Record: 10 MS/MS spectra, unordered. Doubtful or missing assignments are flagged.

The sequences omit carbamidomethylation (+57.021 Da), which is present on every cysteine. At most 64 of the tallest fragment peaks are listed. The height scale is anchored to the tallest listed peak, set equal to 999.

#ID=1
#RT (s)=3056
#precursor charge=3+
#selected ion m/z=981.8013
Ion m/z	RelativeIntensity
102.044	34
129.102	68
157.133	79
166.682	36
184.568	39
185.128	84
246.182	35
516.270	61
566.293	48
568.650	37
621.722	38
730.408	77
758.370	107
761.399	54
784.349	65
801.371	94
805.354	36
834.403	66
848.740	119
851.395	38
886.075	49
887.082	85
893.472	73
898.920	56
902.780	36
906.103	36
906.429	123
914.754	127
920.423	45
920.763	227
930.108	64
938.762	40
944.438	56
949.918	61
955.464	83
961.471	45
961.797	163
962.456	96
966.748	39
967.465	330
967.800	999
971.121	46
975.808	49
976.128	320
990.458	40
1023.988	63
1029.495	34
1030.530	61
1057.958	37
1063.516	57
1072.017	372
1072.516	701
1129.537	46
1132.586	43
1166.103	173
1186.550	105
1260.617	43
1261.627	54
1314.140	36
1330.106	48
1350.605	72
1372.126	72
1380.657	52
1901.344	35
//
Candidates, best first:
- [+43.0058]-LATDKNDPHLCDFIETHYLNEQVK	0.85
Ions assigned:
- a1, 129.10
- y2, 246.18
- y9^2, 566.29
- y6, 730.41
- b7-NH3, 784.35
- b7, 801.37
- y7, 893.47
- precursor-NH3^3, 976.13
- y8, 1030.53
- y17^2, 1072.02
- y17^2 isotope, 1072.52
- y18^2, 1129.54
- y19^2, 1186.55
- y10, 1260.62
- y10 isotope, 1261.63

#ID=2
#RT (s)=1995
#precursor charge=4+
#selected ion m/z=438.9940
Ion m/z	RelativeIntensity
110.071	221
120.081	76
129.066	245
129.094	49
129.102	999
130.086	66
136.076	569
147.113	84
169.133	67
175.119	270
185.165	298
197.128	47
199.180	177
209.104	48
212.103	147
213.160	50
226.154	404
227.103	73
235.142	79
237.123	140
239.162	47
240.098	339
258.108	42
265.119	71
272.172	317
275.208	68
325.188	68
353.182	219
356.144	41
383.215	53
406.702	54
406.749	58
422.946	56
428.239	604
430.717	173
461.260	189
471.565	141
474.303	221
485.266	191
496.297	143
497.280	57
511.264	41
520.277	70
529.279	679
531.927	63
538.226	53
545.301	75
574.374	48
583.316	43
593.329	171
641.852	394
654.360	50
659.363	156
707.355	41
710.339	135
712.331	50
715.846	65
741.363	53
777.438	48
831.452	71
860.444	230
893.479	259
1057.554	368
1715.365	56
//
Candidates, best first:
- EQIVPKPEEEVAQKK via the M+1 peak	0.90
Ions assigned:
- y1-H2O, 129.10
- y1-NH3, 130.09
- y1, 147.11
- b2-H2O, 240.10
- b2, 258.11
- y2, 275.21
- internal PEE, 356.14
- y11^3, 428.24
- b8^2, 461.26
- y4, 474.30
- y9-H2O^2, 520.28
- y9^2, 529.28
- y10^2, 593.33
- y11^2, 641.85
- internal PKPEEE, 710.34
- y7, 831.45
- y9, 1057.55

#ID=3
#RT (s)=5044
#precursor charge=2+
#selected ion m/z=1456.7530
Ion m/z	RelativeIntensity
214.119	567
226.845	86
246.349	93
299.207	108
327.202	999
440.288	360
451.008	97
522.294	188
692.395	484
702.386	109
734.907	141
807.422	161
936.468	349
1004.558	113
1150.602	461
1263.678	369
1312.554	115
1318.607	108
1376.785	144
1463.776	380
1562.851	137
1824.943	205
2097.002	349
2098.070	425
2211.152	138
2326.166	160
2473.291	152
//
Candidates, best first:
- NVLIFDLGGGTFDVSILTIEDGIFEVK via the M+1 peak	0.90
Ions assigned:
- b2, 214.12
- a3, 299.21
- b3, 327.20
- b4, 440.29
- y4, 522.29
- y6, 692.40
- b6, 702.39
- y7, 807.42
- y8, 936.47
- y10, 1150.60
- y11, 1263.68
- y12, 1376.79
- y13, 1463.78
- y14, 1562.85
- y16, 1824.94

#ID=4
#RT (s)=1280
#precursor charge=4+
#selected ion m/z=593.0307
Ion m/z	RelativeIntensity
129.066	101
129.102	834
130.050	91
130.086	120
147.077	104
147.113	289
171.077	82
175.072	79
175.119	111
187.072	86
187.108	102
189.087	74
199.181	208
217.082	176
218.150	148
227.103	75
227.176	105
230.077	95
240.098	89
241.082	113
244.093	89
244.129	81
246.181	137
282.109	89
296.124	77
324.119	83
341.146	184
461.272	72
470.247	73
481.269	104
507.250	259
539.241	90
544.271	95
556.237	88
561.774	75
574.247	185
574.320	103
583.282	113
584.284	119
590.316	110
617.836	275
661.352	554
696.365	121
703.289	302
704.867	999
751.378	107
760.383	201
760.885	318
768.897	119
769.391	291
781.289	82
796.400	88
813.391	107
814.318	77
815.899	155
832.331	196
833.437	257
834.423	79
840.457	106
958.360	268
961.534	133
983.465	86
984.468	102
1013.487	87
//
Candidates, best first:
- NDKSEEEQ[+0.9840]SSSSVKKDETNVK	0.65
- NDKSEEEQSSSSVKKDETNVK via the M+1 peak	0.35
A deamidated peptide is hard to tell from a heavier isotope of the unmodified one.
Ions assigned for the first candidate:
- y1-H2O, 129.10
- y1-NH3, 130.09
- internal SS-CO, 147.08
- y1, 147.11
- b3-NH3^2, 171.08
- internal SS, 175.07
- internal SV, 187.11
- internal SE-CO, 189.09
- internal SE, 217.08
- b2, 230.08
- internal DK, 244.13
- y2, 246.18
- b3-NH3, 341.15
- y4, 461.27
- y13^3, 470.25
- y8^2, 481.27
- b5-H2O, 556.24
- b5, 574.25
- y10^2, 574.32
- y5, 590.32
- y11^2, 617.84
- y12^2, 661.35
- b6, 703.29
- y13^2, 704.87
- y14-H2O^2, 760.38
- y14-H2O^2 isotope, 760.89
- y14^2, 769.39
- b7-H2O, 814.32
- b7, 832.33
- y7, 833.44
- y8, 961.53

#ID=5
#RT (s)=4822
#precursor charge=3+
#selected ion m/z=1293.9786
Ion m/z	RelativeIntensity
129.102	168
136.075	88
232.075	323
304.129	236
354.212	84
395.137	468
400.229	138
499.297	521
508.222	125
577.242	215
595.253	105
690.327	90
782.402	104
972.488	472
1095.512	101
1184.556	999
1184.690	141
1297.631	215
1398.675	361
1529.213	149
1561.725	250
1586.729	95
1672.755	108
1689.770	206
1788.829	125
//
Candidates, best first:
- ACYLSINPQKDEALETEKVQYTLPDGSTLDVGPAR via the M+1 peak	0.55
Ions assigned:
- imm(Y), 136.08
- b2, 232.08
- internal PQK, 354.21
- b3, 395.14
- y4, 400.23
- y5, 499.30
- b4, 508.22
- b5-H2O, 577.24
- b5, 595.25
- b6-H2O, 690.33

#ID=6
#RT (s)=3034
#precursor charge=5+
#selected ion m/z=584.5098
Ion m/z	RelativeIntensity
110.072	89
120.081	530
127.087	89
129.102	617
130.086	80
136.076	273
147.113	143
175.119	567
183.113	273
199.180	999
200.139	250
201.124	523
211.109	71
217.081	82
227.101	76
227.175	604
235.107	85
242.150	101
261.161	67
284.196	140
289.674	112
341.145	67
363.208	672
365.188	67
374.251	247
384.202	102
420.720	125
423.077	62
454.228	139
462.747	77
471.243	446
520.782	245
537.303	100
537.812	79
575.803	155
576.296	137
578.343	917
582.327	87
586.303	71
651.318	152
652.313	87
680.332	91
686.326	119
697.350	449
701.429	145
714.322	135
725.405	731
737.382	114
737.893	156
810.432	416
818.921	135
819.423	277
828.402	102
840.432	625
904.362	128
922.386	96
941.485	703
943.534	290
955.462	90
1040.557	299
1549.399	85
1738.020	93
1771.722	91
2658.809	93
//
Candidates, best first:
- DLKPENLLIDHQGYIQVTDFGFAKR via the M+1 peak	0.90
Ions assigned:
- imm(H), 110.07
- imm(F), 120.08
- imm(Y), 136.08
- y1, 175.12
- internal LL-CO, 199.18
- internal AK, 200.14
- a2, 201.12
- b2-H2O, 211.11
- internal TD, 217.08
- internal PE, 227.10
- internal LL, 227.18
- internal IQ, 242.15
- y4^2, 261.16
- y5^2, 289.67
- internal PEN, 341.15
- y6^2, 363.21
- y3, 374.25
- y7^2, 420.72
- internal PENL, 454.23
- y8^2, 471.24
- y9^2, 520.78
- y10-H2O^2, 575.80
- y10-NH3^2, 576.30
- y5, 578.34
- b6-NH3, 680.33
- b6, 697.35
- y6, 725.41
- b13^2, 737.38
- b7, 810.43
- b14^2, 818.92
- b14^2 isotope, 819.42
- y7, 840.43
- y8, 941.49
- y9, 1040.56

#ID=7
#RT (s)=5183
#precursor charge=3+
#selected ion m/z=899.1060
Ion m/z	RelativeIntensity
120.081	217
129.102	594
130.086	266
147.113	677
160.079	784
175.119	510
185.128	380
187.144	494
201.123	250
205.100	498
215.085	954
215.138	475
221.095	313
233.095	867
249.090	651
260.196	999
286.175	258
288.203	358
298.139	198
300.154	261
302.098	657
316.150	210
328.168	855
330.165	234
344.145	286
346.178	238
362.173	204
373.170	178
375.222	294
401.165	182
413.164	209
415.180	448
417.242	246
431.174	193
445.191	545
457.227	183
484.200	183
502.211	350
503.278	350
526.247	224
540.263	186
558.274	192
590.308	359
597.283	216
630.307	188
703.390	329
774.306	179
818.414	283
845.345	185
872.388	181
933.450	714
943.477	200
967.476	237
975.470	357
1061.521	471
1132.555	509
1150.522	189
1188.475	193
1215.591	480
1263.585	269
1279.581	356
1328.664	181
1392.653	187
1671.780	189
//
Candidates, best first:
- MTLADDVTLDDLIM[+15.9949]AKDDLSGADIK	0.90
Ions assigned:
- y1-H2O, 129.10
- y1-NH3, 130.09
- y1, 147.11
- a2, 205.10
- b2-H2O, 215.09
- b2, 233.10
- y2, 260.20
- internal TLA, 286.18
- internal DVT-H2O, 298.14
- internal LAD, 300.15
- internal ADD, 302.10
- internal DVT, 316.15
- b3-H2O, 328.17
- internal TLD, 330.17
- internal LDD, 344.15
- b3, 346.18
- internal DLSG, 373.17
- y3, 375.22
- internal ADDV, 401.17
- internal LADD, 415.18
- internal DDVT, 431.17
- internal TLDD, 445.19
- internal LDDL, 457.23
- y5, 503.28
- y11-NH3^2, 558.27
- y6, 590.31
- y7, 703.39
- y8, 818.41
- y9, 933.45

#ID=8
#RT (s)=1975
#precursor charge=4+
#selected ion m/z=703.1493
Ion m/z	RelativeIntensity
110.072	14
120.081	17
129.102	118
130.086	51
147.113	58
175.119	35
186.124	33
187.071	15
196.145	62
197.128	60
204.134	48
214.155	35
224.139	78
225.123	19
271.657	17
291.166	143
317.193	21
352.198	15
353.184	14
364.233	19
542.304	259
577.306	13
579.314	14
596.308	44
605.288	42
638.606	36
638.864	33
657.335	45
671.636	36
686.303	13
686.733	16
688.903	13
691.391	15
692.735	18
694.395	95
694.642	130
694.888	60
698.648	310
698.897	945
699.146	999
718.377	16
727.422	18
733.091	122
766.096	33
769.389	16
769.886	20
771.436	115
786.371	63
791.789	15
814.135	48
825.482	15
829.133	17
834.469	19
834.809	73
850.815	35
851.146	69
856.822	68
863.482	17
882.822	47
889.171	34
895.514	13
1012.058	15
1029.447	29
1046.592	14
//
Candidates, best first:
- QLQKDKQVYRATHRLLLLGAGESGK	0.90
Ions assigned:
- imm(H), 110.07
- y1-H2O, 129.10
- y1-NH3, 130.09
- y1, 147.11
- y2-H2O, 186.12
- internal GE, 187.07
- y2, 204.13
- a2, 214.16
- b2-H2O, 224.14
- b2-NH3, 225.12
- y3, 291.17
- b3-H2O, 352.20
- b3-NH3, 353.18
- b5-NH3, 596.31
- y7, 605.29
- precursor-H2O^4, 698.65
- precursor-NH3^4, 698.90
- precursor-NH3^4 isotope, 699.15
- y8, 718.38
- y20^3, 733.09
- y21^3, 771.44
- y22^3, 814.14
- y23^3, 856.82
- b17^2, 1046.59

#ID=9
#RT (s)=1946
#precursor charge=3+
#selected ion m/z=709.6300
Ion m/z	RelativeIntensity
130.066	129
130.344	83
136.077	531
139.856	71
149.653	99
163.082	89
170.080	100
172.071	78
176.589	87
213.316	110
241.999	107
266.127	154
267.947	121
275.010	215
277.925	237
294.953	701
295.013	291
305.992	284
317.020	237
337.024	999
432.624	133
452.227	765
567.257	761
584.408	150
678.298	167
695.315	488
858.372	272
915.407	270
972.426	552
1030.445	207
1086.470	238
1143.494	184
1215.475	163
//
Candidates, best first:
- HQGGWTDGGSGGGGGYQDGGYR via the M+1 peak	0.90
Ions assigned:
- imm(Y), 136.08
- internal GGG, 172.07
- b2, 266.13
- y4, 452.23
- y5, 567.26
- y6-NH3, 678.30
- y6, 695.32
- y7, 858.37
- y8, 915.41
- y9, 972.43
- y11, 1086.47
- y12, 1143.49

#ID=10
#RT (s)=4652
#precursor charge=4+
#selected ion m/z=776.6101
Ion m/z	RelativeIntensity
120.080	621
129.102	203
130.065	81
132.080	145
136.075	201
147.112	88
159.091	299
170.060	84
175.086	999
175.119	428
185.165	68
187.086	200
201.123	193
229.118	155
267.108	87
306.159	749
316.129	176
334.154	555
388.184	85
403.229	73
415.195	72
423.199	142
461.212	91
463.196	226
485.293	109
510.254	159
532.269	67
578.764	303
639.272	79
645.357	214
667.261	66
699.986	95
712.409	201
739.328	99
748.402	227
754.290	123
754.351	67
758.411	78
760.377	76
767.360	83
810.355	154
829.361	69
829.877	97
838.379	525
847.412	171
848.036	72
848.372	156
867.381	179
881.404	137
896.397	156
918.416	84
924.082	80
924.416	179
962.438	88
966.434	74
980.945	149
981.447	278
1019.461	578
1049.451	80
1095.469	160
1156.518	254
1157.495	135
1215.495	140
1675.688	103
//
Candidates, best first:
- FWEVISDEHGIDPTGTYHGDSDLQ[+0.9840]LDR	0.90
Ions assigned:
- imm(F), 120.08
- imm(Y), 136.08
- imm(W), 159.09
- y1, 175.12
- internal IS, 201.12
- internal EV, 229.12
- internal EH, 267.11
- a2, 306.16
- internal WE, 316.13
- b2, 334.15
- y3, 403.23
- internal WEV, 415.20
- internal HGID, 423.20
- b3, 463.20
- y4, 532.27
- y10^2, 578.76
- y5, 645.36
- y19^3, 699.99
- y13^2, 739.33
- b13-H2O^2, 754.35
- y6, 760.38
- y22^3, 810.36
- y15^2, 838.38
- y7, 847.41
- y25^3, 924.08
- y25^3 isotope, 924.42
- y8, 962.44
- y18^2, 980.95
- y18^2 isotope, 981.45
- y9, 1019.46
- y10, 1156.52

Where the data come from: Sample: Homo sapiens. The peptides come from proteins digested with trypsin. The method of fragmentation was HCD.